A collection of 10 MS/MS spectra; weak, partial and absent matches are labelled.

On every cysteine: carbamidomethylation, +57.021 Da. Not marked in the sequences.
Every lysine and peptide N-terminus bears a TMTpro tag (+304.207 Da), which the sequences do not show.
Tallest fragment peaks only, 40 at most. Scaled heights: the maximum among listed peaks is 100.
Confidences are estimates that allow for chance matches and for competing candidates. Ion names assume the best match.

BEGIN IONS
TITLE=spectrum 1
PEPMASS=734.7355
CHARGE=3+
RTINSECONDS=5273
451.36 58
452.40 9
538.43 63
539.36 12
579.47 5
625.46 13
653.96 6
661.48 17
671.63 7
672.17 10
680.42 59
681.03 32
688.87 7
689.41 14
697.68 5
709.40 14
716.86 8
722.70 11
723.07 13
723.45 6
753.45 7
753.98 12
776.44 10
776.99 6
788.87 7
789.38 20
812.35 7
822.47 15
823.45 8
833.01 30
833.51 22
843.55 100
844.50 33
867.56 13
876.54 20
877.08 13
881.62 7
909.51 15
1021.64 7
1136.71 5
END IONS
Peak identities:
- 451.36: y1
- 538.43: y2
- 881.62: y5
- 680.42: y10^2+
- 843.55: b4
- 1136.71: b7
- 661.48: b9^2+
- 776.44: b11^2+
- 833.01: b12^2+
- 671.63: y10-H2O^2+
- 844.50: b4 13C
Candidate peptides:
* FDYIPPVNADDLSK (0.90)

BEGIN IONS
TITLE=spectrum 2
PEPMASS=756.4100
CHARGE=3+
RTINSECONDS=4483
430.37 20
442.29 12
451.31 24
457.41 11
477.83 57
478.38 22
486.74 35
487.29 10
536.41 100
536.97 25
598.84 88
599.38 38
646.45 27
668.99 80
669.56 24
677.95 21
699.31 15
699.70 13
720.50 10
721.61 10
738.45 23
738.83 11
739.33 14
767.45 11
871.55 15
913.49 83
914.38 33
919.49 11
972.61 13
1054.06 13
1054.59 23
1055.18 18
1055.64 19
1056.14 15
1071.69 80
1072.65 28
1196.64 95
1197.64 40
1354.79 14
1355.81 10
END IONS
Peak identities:
- 430.37: y4
- 913.49: y9
- 457.41: y9^2+
- 1196.64: y12
- 598.84: y12^2+
- 646.45: b3
- 451.31: b6^2+
- 972.61: b7
- 1071.69: b8
- 536.41: b8^2+
- 1354.79: b11
- 677.95: b11^2+
- 919.49: b16^2+
- 668.99: b11-H2O^2+
- 914.38: y9 13C
- 1072.65: b8 13C
- 1197.64: y12 13C
- 1355.81: b11 13C
Candidate peptides:
* VELPGTAVPSVPEDAAPASR (0.90)

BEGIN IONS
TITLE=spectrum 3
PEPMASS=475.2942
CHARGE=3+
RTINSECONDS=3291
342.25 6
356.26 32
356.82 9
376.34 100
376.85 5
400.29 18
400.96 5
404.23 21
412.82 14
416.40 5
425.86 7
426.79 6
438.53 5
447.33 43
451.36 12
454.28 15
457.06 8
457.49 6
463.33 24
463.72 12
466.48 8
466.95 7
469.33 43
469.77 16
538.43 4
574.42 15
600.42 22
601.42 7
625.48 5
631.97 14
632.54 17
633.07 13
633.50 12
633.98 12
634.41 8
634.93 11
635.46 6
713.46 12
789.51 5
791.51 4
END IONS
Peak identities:
- 400.29: y3
- 600.42: y5
- 713.46: y6
- 425.86: y7^2+
- 404.23: b1
- 574.42: b3
- 356.26: b4^2+
- 412.82: b5^2+
- 463.33: b6^2+
- 625.48: b9^2+
- 454.28: b6-H2O^2+
- 376.34: a1
- 469.33: p-H2O^3+
- 601.42: y5 13C
Candidate peptides:
* VVAHLTVQPR (0.99)

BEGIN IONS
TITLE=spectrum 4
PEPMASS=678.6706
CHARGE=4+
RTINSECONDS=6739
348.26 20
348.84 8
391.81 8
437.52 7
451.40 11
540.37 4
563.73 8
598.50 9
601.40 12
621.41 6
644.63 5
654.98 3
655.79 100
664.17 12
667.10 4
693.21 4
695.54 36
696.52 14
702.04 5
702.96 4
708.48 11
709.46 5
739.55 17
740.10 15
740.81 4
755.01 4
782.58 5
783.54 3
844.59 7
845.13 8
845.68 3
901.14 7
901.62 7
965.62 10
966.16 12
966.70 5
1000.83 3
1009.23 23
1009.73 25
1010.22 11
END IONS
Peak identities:
- 451.40: y1
- 598.50: y2
- 695.54: y3
- 348.26: y3^2+
- 782.58: y4
- 391.81: y4^2+
- 702.04: y10^2+
- 655.79: b6^2+
- 739.55: b8^2+
- 844.59: b10^2+
- 901.14: b11^2+
- 965.62: b12^2+
- 696.52: y3 13C
- 783.54: y4 13C
Candidate peptides:
* IFLAQKPAPLLESPFK (0.99)

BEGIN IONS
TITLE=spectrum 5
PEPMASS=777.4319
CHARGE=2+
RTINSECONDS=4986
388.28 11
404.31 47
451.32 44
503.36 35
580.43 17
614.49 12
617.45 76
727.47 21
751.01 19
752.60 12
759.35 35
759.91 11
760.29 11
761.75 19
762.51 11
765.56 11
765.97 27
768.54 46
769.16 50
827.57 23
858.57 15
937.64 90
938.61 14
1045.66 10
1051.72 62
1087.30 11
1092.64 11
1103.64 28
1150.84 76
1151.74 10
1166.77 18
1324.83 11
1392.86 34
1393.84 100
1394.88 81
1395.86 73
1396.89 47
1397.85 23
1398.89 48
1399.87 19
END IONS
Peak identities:
- 388.28: y3
- 1045.66: y9
- 1166.77: b8
- 768.54: p-H2O^2+
Candidate peptides:
* GFQSLLSEVNR (0.55)

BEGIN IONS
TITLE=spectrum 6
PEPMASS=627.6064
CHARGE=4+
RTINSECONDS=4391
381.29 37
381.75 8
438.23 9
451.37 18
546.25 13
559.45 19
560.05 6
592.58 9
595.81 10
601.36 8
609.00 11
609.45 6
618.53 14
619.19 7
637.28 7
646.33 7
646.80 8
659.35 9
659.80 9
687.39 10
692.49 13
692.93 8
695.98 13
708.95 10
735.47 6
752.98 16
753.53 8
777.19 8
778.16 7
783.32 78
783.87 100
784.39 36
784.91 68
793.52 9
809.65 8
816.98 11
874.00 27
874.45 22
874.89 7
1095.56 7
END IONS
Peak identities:
- 451.37: y1
- 381.29: y4^2+
- 559.45: y8^2+
- 609.00: y9^2+
- 659.35: y10^2+
- 708.95: y11^2+
- 816.98: y13^2+
- 438.23: b5^2+
- 546.25: b7^2+
- 595.81: b8^2+
- 646.80: b9^2+
- 695.98: b10^2+
- 752.98: b12^2+
- 809.65: b13^2+
- 874.00: b14^2+
- 637.28: b9-H2O^2+
Candidate peptides:
* VRGEESEVTVGGLEPGRK (0.99)

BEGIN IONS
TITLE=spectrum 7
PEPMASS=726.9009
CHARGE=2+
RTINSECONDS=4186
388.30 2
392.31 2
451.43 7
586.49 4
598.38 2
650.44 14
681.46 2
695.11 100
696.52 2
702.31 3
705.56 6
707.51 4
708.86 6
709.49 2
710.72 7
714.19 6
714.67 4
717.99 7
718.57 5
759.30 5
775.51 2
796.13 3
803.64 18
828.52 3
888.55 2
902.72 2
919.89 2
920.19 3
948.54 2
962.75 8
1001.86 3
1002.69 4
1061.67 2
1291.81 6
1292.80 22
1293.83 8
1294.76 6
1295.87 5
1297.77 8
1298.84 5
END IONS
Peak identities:
- 948.54: y8
- 1061.67: y9
- 392.31: b1
- 775.51: b5
- 888.55: b6
- 1002.69: b7-NH3
- 717.99: p-H2O^2+
Candidate peptides:
* SLGNVIMVCR (0.90)

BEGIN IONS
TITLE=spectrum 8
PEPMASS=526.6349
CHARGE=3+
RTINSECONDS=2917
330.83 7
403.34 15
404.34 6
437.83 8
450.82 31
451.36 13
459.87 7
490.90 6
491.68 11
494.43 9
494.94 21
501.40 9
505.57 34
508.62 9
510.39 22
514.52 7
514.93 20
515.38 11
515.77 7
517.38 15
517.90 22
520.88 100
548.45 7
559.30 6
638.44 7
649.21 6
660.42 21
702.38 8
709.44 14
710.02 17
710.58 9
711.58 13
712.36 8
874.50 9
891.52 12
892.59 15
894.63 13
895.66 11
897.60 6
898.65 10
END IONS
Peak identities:
- 559.30: y4
- 660.42: y5
- 330.83: y5^2+
- 874.50: y7
- 437.83: y7^2+
- 494.43: y8^2+
- 403.34: b5^2+
- 459.87: b6^2+
- 510.39: b7^2+
- 638.44: b9^2+
- 702.38: b10^2+
- 450.82: b6-H2O^2+
- 501.40: b7-H2O^2+
- 520.88: p-H2O^3+
Candidate peptides:
* GQTLTLTQQQR (0.90)

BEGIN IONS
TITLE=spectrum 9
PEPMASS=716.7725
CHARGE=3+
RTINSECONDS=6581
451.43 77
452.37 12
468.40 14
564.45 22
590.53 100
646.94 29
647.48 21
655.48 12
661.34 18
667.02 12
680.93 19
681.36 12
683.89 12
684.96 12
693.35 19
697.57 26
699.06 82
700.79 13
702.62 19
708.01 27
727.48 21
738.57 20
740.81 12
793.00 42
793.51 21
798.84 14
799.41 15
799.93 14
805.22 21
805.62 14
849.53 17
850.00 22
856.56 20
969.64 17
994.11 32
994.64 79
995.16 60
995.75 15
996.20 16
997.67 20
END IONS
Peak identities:
- 451.43: y1
- 564.45: y2
- 727.48: y3
- 856.56: y4
- 969.64: y5
- 468.40: b3^2+
- 590.53: b5^2+
- 646.94: b6^2+
- 793.00: b8^2+
- 850.00: b9^2+
- 702.62: b7-H2O^2+
- 452.37: y1 13C
Candidate peptides:
* KVVEDIEYLK (0.99)

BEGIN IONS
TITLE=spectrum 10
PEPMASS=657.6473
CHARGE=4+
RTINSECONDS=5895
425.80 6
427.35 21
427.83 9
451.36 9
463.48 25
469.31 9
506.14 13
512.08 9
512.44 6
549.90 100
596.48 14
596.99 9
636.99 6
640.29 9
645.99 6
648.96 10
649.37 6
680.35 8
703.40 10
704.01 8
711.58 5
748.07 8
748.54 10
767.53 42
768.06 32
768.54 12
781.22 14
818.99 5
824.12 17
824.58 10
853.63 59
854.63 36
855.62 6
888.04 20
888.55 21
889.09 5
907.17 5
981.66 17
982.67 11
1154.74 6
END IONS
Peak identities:
- 853.63: y7
- 427.35: y7^2+
- 981.66: y8
- 425.80: b2^2+
- 596.48: b5^2+
- 703.40: b7^2+
- 767.53: b8^2+
- 824.12: b9^2+
- 888.04: b10^2+
- 854.63: y7 13C
- 982.67: y8 13C
Candidate peptides:
* LKPEDITQIQPQQLVLR (0.90)

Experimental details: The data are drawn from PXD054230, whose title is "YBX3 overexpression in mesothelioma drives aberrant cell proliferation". Species: Homo sapiens. Experimental condition: material: cultured cells; extract: OOPS interface (RNA-bound proteins); mixed conditions: mesothelioma patient-derived cell lines 7T, 8T, 13T and healthy primary control cells. For digestion, trypsin was used. Instrument and fragmentation method: Orbitrap Fusion Lumos, CID. The fragment scans are low resolution (about ±0.5 m/z).